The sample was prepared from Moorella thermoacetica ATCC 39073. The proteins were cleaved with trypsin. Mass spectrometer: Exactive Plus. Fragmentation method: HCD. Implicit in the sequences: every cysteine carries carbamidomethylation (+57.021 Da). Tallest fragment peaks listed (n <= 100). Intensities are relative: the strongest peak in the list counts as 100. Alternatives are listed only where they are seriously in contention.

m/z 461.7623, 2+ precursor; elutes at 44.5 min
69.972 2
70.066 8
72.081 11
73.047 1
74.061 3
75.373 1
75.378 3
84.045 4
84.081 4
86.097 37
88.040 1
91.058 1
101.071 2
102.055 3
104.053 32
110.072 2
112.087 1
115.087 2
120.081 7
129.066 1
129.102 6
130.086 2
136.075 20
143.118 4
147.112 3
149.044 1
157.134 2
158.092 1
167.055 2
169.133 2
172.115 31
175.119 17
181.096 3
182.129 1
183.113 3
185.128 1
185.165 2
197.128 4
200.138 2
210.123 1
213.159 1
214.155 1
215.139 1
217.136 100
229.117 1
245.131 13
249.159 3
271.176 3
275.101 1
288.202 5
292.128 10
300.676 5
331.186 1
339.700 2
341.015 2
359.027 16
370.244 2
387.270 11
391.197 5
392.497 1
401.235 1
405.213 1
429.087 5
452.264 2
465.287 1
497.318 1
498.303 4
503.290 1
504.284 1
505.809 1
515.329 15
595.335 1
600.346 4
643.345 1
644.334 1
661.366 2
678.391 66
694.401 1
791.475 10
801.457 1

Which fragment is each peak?
m/z 175.119: y1
m/z 288.202: y2
m/z 387.270: y3
m/z 515.329: y4
m/z 678.391: y5
m/z 339.700: y5 2+
m/z 791.475: y6
m/z 245.131: b2
m/z 158.092: y1-NH3
m/z 271.176: y2-NH3
m/z 370.244: y3-NH3
m/z 497.318: y4-H2O
m/z 498.303: y4-NH3
m/z 661.366: y5-NH3
m/z 331.186: y5-NH3 2+
m/z 217.136: a2
m/z 185.165: int(VL-CO)
m/z 213.159: int(VL)
m/z 292.128: int(YQ)
m/z 391.197: int(YQV)
m/z 405.213: int(IYQ)
m/z 504.284: int(IYQV)
m/z 72.081: V immonium
m/z 84.045: Q-NH3 immonium
m/z 86.097: L/I immonium
m/z 101.071: Q immonium
m/z 104.053: M immonium
m/z 112.087: R-NH3 immonium
m/z 136.075: Y immonium

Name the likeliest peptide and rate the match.
MIYQVLR
Chance of being right: 0.99